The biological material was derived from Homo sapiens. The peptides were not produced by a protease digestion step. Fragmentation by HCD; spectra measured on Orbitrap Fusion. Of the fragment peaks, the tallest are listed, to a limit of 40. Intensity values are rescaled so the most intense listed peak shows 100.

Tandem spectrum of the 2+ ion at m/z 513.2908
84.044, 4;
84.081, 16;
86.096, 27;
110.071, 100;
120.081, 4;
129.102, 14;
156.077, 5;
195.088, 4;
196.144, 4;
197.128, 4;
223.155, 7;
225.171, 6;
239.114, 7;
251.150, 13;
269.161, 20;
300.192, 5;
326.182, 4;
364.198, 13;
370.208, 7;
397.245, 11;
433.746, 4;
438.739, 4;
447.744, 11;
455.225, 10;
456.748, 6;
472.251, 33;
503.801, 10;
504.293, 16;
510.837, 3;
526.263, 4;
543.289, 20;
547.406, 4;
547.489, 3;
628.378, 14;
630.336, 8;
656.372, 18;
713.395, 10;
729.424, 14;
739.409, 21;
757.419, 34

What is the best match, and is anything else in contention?
RISDAITHL - very high, 99%

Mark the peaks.
y2 (269.161); y3 (370.208); b4 (472.251); b5 (543.289); b6 (656.372); b7 (757.419); b8(2+) (447.744); y2-H2O (251.150); b4-NH3 (455.225); b5-NH3 (526.263); b7-H2O (739.409); b8-H2O(2+) (438.739); a6 (628.378); a7 (729.424); int TH (239.114); imm(L/I) (86.096); imm(H) (110.071)

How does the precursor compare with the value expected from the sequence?
That is an error of +0.5 ppm, since the calculated m/z is 513.2905.

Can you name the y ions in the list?
y2 and y3.

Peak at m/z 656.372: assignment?
m/z 656.372 is labelled b6, which refers to the first 6 residues (RISDAI), charge 1+.